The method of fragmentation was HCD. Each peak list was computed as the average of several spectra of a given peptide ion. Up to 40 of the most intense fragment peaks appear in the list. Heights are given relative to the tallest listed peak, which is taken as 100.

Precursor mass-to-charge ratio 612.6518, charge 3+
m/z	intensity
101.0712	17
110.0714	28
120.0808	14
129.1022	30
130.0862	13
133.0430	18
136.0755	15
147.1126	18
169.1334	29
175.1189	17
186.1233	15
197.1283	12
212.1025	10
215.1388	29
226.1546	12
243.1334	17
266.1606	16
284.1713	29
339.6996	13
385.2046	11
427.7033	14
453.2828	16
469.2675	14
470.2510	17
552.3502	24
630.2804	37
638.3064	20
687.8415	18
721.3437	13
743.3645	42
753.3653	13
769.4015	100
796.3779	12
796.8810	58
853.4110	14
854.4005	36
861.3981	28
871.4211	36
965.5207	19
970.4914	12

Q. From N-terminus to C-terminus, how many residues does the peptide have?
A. Residues: 15.

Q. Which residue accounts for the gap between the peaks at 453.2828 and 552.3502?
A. Here the gap is 99.0674, a match for valine (V) with its residue mass of 99.0684.

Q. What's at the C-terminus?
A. The residue is lysine (K).

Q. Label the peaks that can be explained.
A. Q immonium at 101.07; H immonium at 110.07; y1-H2O at 129.10; y1-NH3 at 130.09; C(cam) immonium at 133.04; y1 at 147.11; int PV-CO at 169.13; int PV at 197.13; int PN at 212.10; b2 at 226.15; y2-H2O at 266.16; y2 at 284.17; b7²⁺ at 385.20; y6-NH3²⁺ at 427.70; b4 at 453.28; y3 at 470.25; b5 at 552.35; y4 at 630.28; y5 at 743.36; b7 at 769.40; y6 at 871.42; b9 at 965.52; y7 at 970.49

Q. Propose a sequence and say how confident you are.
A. KPNLVC[Carbamidomethyl]GPVQIC[Carbamidomethyl]WHK, 0.99

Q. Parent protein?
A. Glutamate decarboxylase alpha (gadA, P69908), residues 154 to 168 (shared; other genes: 1).